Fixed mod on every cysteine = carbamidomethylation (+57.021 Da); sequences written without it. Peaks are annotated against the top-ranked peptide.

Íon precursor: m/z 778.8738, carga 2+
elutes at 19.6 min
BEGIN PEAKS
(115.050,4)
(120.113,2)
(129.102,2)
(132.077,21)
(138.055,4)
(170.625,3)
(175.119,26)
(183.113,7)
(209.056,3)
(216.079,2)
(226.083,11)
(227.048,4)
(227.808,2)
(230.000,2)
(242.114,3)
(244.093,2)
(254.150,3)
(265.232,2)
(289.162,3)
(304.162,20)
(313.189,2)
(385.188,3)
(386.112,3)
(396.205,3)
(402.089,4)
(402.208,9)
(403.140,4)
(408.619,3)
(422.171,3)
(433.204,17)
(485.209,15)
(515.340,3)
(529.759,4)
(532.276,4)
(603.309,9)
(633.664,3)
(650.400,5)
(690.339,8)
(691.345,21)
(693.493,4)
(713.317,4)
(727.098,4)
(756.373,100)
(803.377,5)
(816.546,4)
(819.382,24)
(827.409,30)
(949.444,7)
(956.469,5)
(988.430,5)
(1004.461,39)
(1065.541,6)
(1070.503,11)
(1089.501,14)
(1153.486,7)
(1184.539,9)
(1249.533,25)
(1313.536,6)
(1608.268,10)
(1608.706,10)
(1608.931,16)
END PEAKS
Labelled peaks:
* 175.119 = y1
* 289.162 = y2
* 756.373 = y6
* 827.409 = y7
* 1070.503 = y9
* 1184.539 = y10
* 183.113 = b2-H2O
* 254.150 = b3-H2O
* 485.209 = internal-NQQN
ID: ISATNDQAPNQQNR, probability 90%
Elemental formula: C61H101N23O25
Calculated monoisotopic mass: 1555.7339 Da
Mass error: -0.5 ppm
Intensity explained: 35%
Protein: Calpain catalytic domain-containing protein (A0A5K4EZZ4)
Residues: 750-763
Probable second peptide in the scan: NQCM[Oxidation]GQESAVEER (2+), giving y2 304.162, b3 403.140, y3 433.204, y4 532.276, y5 603.309, y6 690.339, y7 819.382, y9 1004.461

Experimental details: Species sampled: Schistosoma mansoni. Sample conditions: material: esophageal fragment; time: adult, 45 days after mouse infection. The proteins were cleaved with trypsin.